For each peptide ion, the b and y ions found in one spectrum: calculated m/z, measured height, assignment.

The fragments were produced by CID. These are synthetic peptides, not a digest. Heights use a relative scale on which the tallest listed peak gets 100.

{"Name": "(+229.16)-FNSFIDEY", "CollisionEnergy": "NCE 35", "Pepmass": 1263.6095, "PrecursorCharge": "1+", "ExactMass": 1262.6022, "moz": [377.239, 491.282, 578.314, 725.382, 838.466, 953.493, 1082.536], "relInt": [2, 6, 10, 25, 24, 100, 45], "ann": ["b1", "b2", "b3", "b4", "b5", "b6", "b7"]}

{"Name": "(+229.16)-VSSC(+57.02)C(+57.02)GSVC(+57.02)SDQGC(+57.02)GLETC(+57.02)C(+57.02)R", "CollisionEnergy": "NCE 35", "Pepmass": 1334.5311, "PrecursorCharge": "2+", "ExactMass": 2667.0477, "moz": [416.271, 495.180, 503.303, 596.228, 663.333, 725.271, 823.364, 838.355, 880.385, 894.842, 895.376, 923.353, 967.417, 1003.368, 1055.407, 1066.486, 1083.383, 1112.428, 1170.415, 1226.516, 1240.487, 1313.549, 1355.514, 1428.576, 1442.546, 1556.634, 1602.576, 1613.656, 1701.645, 1773.686, 1788.677, 1830.708, 1845.698, 1943.792], "relInt": [3, 3, 2, 14, 5, 6, 6, 4, 8, 1, 12, 2, 17, 1, 10, 19, 1, 20, 4, 13, 78, 9, 6, 100, 12, 12, 18, 5, 7, 5, 3, 4, 8, 7], "ann": ["b2", "y3", "b3", "y4", "b4", "y5", "b5", "y6", "b6", "y15++", "y7", "y16++", "b7", "y17++", "y8", "b8", "y18++", "y9", "y20++", "b9", "y10", "b10", "y11", "b11", "y12", "b12", "y13", "b13", "y14", "b14", "y15", "b15", "y16", "b16"]}

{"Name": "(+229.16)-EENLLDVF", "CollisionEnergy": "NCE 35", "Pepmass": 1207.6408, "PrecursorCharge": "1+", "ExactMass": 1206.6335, "moz": [488.255, 602.298, 715.382, 828.466, 943.493, 1042.562], "relInt": [4, 7, 14, 18, 100, 55], "ann": ["b2", "b3", "b4", "b5", "b6", "b7"]}

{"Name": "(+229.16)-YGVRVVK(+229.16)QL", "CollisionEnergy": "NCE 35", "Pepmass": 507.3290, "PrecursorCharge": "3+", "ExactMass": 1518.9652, "moz": [353.216, 393.234, 450.255, 486.332, 549.323, 564.377, 617.418, 630.913, 716.487, 815.555], "relInt": [78, 22, 33, 33, 56, 67, 100, 11, 44, 33], "ann": ["b4++", "b1", "b2", "y6++", "b3", "y8++", "y3", "b7++", "y4", "y5"]}

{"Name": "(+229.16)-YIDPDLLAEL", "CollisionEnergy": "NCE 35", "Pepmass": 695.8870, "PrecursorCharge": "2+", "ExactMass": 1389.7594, "moz": [261.145, 332.182, 445.266, 506.318, 558.350, 621.345, 673.377, 770.429, 833.424, 885.456, 946.508, 1059.592, 1130.630], "relInt": [25, 25, 17, 17, 17, 67, 17, 8, 17, 8, 83, 100, 83], "ann": ["y2", "y3", "y4", "b2", "y5", "b3", "y6", "y7", "b5", "y8", "b6", "b7", "b8"]}

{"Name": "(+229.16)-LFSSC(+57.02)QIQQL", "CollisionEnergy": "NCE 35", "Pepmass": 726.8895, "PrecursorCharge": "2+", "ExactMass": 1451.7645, "moz": [343.254, 388.219, 490.323, 577.355, 952.476, 1065.560, 1193.619], "relInt": [20, 20, 20, 20, 40, 100, 60], "ann": ["b1", "y3", "b2", "b3", "b6", "b7", "b8"]}